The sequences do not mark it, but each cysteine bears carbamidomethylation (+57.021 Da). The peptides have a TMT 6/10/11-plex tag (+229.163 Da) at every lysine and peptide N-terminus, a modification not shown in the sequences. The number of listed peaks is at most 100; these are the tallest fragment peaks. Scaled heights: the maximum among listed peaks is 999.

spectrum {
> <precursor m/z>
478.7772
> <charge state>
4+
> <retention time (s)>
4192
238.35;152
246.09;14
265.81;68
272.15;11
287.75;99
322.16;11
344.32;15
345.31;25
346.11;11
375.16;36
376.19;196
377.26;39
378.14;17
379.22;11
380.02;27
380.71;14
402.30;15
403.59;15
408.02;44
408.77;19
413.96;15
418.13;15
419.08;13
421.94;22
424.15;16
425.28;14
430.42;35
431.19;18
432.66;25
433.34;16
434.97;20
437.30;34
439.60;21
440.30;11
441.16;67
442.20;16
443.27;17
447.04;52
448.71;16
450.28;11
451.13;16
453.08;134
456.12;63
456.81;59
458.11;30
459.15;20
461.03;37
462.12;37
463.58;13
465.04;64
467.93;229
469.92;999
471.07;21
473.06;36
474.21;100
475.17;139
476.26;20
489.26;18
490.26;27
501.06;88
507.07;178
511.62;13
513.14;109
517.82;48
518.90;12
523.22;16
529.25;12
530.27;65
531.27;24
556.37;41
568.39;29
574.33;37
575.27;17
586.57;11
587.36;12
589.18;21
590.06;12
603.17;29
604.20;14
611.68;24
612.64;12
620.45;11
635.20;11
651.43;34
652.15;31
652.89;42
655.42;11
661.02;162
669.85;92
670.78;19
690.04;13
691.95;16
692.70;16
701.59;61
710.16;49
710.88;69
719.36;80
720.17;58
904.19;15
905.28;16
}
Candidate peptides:
  EMLSSTTYPVVVK (0.99)
Formula: C81[13C]8H148N16[15N]2O25S
Precursor error: +0.2 ppm
Explained intensity: 22%
Bonds covered: 5 of 12
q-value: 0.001
Observed mass: 1911.080 Da
Labelled peaks: y2++ at 238.35, y3++ at 287.75, y1 at 376.19, y1 13C at 377.26, y2 at 475.17, y2 13C at 476.26, y7++ at 517.82, y8++ at 568.39, y3 at 574.33, y3 13C at 575.27, b10-H2O++ at 661.02, b10++ at 669.85, b11++ at 719.36

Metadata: Species of origin: Mus musculus. Digestion protease: trypsin. Fragmented by CID. Low-resolution MS/MS; allow 0.5 m/z on fragment masses.